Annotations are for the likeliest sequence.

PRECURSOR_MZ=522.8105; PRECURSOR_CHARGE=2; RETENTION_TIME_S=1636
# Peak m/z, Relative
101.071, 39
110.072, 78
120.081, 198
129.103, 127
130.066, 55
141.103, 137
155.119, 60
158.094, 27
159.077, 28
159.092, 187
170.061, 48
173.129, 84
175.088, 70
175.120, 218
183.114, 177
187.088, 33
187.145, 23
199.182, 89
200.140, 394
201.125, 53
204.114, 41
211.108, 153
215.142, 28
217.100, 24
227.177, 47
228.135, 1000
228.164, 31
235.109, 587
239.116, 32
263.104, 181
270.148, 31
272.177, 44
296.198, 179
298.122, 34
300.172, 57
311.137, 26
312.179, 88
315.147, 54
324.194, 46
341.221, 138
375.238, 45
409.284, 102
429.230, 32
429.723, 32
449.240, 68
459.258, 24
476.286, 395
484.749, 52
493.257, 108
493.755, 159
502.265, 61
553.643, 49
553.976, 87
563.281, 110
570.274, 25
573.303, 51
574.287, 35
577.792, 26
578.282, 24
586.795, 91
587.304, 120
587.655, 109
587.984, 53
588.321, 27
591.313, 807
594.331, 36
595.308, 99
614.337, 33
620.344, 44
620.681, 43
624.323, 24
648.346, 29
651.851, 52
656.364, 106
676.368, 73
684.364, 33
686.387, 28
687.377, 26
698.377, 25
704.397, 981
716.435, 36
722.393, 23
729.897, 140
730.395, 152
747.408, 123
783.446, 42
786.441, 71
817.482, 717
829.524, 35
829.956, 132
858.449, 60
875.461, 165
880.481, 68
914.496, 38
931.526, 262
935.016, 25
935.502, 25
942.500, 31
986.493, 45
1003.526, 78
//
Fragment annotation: 175.120 y1; 375.238 y3; 476.286 y4; 591.313 y5; 704.397 y6; 817.482 y7; 931.526 y8; 228.135 b2; 341.221 b3; 158.094 y1-NH3; 459.258 y4-NH3; 573.303 y5-H2O; 574.287 y5-NH3; 686.387 y6-H2O; 687.377 y6-NH3; 914.496 y8-NH3; 211.108 b2-NH3; 324.194 b3-NH3; 200.140 a2; 173.129 internal-SL-CO; 183.114 internal-SL-H2O; 199.182 internal-IL-CO; 201.125 internal-SL; 227.177 internal-IL
Peptide call: LNILDTSLR
Confidence: 0.99
Modified residues: none
Theoretical neutral mass: 1043.5975 Da
Precursor mass error: +8.5 ppm
Bonds covered: 7 of 8
Protein's organism: Acididesulfobacillus acetoxydans
Probable second peptide in the scan: DFLWQQALNHHR (3+, m/z 522.27): 263.104 b2; 312.179 y2; 449.240 y3; 563.281 y4; 676.368 y5; 747.408 y6; 875.461 y7; 1003.526 y8

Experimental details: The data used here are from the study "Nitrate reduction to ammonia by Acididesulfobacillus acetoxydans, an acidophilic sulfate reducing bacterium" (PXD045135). Taxonomy: Acididesulfobacillus acetoxydans. Sample details: strain: DSM 29876; material: cells; medium: anoxic basal medium with glycerol and yeast extract; time: mid-exponential phase; treatment: nitrate as electron acceptor (20 mM nitrate). Enzymatic digestion was performed using trypsin. How were the spectra acquired? On Orbitrap Exploris 480, using HCD.